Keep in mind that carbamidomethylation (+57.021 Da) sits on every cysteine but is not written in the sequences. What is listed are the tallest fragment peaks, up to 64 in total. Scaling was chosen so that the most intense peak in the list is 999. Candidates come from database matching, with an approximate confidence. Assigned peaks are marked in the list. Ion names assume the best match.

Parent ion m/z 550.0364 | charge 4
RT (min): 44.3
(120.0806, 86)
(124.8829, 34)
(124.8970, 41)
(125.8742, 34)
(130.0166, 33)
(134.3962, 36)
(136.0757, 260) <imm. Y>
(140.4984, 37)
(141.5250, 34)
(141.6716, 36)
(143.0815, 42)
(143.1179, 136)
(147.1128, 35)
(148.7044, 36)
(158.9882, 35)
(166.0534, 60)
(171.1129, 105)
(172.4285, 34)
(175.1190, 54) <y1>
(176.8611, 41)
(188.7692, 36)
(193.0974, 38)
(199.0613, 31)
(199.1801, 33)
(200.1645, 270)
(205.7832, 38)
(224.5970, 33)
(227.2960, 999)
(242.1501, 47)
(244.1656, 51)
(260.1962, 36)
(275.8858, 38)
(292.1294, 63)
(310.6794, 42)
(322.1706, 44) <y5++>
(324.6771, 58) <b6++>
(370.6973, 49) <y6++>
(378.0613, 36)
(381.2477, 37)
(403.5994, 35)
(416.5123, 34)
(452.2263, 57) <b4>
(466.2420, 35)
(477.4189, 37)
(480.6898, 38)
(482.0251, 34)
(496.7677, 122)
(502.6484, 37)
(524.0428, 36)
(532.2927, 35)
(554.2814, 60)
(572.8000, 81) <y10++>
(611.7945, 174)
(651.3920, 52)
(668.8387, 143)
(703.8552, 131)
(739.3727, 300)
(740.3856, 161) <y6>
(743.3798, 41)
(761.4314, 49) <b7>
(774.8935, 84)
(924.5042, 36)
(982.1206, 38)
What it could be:
  VTHNVPIYEGYALPHAIM[+15.9949]R [high]
Modifications: oxidation on M18 | Formula: C100H153N27O27S | Calculated monoisotopic mass: 2196.1150 Da | Intensity explained: 16% | Measured neutral mass: 2196.116 Da | Order taken from the database: V1-N4, V5-P6, Y8-E9, G10-L13, H15-M18

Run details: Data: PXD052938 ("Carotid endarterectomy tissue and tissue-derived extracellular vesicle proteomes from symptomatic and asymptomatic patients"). The biological material was derived from Homo sapiens. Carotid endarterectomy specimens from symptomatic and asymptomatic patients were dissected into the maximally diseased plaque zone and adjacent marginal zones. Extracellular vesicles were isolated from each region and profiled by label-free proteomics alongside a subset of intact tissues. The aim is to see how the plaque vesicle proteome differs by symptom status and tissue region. Digestion of the proteins employed trypsin. Recorded with HCD fragmentation (instrument: Orbitrap Exploris 480).